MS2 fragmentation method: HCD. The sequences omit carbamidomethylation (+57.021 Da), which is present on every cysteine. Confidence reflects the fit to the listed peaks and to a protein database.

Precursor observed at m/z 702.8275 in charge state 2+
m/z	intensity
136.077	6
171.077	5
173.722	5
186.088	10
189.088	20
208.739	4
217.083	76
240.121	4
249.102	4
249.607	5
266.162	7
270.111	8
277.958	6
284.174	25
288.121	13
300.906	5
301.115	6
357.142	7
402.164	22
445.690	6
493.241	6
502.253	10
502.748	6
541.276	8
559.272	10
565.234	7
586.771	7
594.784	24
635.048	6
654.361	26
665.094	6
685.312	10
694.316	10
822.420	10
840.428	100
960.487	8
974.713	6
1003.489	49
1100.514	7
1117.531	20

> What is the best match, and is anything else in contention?
TDANYGELQEHK
P(correct): 99%
Alternatives: none

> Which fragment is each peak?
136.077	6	imm. Y
171.077	5	n/a
173.722	5	n/a
186.088	10	AN internal
189.088	20	a2
208.739	4	n/a
217.083	76	b2
240.121	4	n/a
249.102	4	n/a
249.607	5	n/a
266.162	7	y2-H2O
270.111	8	b3-H2O
277.958	6	n/a
284.174	25	y2
288.121	13	b3
300.906	5	n/a
301.115	6	DAN internal
357.142	7	n/a
402.164	22	b4
445.690	6	n/a
493.241	6	y8-H2O(2+)
502.253	10	y8(2+)
502.748	6	n/a
541.276	8	y4
559.272	10	y9(2+)
565.234	7	b5
586.771	7	n/a
594.784	24	y10(2+)
635.048	6	n/a
654.361	26	y5
665.094	6	n/a
685.312	10	n/a
694.316	10	precursor-NH3(2+)
822.420	10	y7-H2O
840.428	100	y7
960.487	8	n/a
974.713	6	n/a
1003.489	49	y8
1100.514	7	y9-NH3
1117.531	20	y9

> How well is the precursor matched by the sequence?
Against the calculated m/z of 702.8231, the error is +6.2 ppm.

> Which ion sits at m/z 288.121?
The signal at m/z 288.121 corresponds to b3, namely the first 3 residues (TDA), charge 1+.